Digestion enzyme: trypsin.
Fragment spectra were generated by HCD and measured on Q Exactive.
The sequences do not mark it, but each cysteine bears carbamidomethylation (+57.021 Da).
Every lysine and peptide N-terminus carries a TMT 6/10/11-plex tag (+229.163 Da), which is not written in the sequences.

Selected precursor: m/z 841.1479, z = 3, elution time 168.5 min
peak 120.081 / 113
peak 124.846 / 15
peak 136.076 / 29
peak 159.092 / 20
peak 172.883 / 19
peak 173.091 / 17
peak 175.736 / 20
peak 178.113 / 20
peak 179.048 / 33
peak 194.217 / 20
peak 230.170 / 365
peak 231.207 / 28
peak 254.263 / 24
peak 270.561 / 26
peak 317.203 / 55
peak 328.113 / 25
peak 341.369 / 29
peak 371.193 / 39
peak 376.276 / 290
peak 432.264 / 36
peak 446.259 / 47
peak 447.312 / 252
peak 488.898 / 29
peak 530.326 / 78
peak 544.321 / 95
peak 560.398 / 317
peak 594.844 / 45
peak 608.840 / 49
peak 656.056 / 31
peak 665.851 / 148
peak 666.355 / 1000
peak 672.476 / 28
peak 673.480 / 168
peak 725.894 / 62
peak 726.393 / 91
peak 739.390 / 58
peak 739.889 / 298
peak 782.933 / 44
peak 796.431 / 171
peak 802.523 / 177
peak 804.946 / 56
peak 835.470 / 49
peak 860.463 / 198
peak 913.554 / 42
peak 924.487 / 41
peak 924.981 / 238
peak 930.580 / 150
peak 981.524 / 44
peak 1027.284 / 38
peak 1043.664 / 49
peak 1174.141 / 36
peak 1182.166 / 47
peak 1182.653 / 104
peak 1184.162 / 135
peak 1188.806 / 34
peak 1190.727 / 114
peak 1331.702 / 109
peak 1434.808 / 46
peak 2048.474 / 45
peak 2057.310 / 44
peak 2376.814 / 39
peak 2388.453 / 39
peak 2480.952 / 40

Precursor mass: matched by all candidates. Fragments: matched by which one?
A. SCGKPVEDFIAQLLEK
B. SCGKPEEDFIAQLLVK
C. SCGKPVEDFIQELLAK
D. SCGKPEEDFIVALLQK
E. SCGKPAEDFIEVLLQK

C; SCGKPVEDFIQELLAK.

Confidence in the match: confident
Peaks accounted for:
  376.276 y1 +K
  447.312 y2 +A
  560.398 y3 +L
  673.480 y4 +L
  802.523 y5 +E
  930.580 y6 +Q
  1043.664 y7 +I
  1190.727 y8 +F
  1434.808 y10 +ED
  317.203 b1 +S
  446.259 b4^2 +CGK
  544.321 b6^2 +PV
  608.840 b7^2 +E
  1331.702 b8 +D
  666.355 b8^2
  739.889 b9^2 +F
  796.431 b10^2 +I
  860.463 b11^2 +Q
  924.981 b12^2 +E
  981.524 b13^2 +L
  913.554 y6-NH3
  835.470 precursor-NH3^3
  371.193 int(IQE)
  120.081 imm F
  230.170 cleaved tag